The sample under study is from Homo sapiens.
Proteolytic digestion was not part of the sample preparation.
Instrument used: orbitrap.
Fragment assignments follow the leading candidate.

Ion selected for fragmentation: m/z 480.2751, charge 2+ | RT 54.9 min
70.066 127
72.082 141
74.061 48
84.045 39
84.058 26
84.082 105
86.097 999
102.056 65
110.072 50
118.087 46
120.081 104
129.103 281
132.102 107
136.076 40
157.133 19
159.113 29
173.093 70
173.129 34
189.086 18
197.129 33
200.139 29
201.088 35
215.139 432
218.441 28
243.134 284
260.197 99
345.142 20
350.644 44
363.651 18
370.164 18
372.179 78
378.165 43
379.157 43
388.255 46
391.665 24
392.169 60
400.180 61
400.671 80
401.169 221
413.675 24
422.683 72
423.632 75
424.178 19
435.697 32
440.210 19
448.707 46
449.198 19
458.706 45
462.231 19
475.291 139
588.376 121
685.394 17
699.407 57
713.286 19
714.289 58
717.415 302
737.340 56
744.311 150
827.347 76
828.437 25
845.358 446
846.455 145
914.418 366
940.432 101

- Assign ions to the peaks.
  y_1 +I (132.102); y_2 +K (260.197); y_4 +GA (388.255); y_5 +S (475.291); y_6 +L (588.376); y_7 +E (717.415); y_8 +E (846.455); b_2 +LE (243.134); b_3 +E (372.179); b_8 (828.437); y_7-H2O (699.407); a_2 (215.139); int. AK (200.139); imm(E-H2O) (84.045); imm(K-NH3) (84.082); imm(L/I) (86.097); imm(E) (102.056)

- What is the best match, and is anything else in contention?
  LEELSGAKI - 0.95

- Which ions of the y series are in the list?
  y1, y2, y4, y5, y6, y7 and y8.

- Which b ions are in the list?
  b2, b3 and b8.

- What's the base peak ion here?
  Ion: imm(L/I). m/z: 86.097. Corresponds to the immonium ion of leucine or isoleucine.